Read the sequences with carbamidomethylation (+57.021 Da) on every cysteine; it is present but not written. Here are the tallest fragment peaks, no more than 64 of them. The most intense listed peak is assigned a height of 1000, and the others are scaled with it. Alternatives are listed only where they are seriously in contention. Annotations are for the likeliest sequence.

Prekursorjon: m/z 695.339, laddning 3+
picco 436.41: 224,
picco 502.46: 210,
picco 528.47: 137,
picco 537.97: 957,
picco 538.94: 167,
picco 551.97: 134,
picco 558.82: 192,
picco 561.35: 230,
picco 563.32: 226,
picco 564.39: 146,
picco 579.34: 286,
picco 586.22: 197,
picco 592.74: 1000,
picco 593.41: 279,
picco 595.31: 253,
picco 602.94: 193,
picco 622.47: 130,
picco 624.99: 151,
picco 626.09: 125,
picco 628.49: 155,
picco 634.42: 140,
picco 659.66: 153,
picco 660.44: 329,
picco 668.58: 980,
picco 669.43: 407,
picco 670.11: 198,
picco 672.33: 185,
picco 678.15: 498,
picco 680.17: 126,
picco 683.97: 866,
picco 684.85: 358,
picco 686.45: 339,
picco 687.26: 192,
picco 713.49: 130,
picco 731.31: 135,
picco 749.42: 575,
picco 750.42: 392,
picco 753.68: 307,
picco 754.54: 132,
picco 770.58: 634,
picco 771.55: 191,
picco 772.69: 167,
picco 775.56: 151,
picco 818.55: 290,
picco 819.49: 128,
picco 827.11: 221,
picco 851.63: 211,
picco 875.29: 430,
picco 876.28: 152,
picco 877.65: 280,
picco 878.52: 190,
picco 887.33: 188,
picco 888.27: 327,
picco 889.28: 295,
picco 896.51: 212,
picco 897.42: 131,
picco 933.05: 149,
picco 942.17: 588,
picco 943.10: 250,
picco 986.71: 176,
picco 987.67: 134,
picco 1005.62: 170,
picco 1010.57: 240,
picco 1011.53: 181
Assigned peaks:
| m/z | ion |
|---|---|
| 502.46 | b10^2 |
| 537.97 | b11^2 |
| 561.35 | y5-H2O |
| 563.32 | b5 |
| 579.34 | y5 |
| 660.44 | b6 |
| 668.58 | b13^2 |
| 749.42 | y7 |
| 753.68 | b15^2 |
| 875.29 | b17^2 |
| 896.51 | y8 |
| 897.42 | y8 13C |
| 1010.57 | y9 |
| 1011.53 | y9 13C |
Sequence: RSTFAPASANANFGIEDSTK
Estimated confidence: firm
Also possible: none in contention
Elemental formula: C89H138N26O32
Share of listed intensity explained: 30%
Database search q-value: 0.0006
Measured neutral mass: 2082.995 Da
Order not shown by the fragments: R1-A5, A7-N10, G14-I15, E16-D17, S18-K20

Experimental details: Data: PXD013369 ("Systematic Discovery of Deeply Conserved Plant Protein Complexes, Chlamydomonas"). Taxon: Chlamydomonas reinhardtii. Protease: trypsin. Low-resolution MS/MS; allow 0.5 m/z on fragment masses.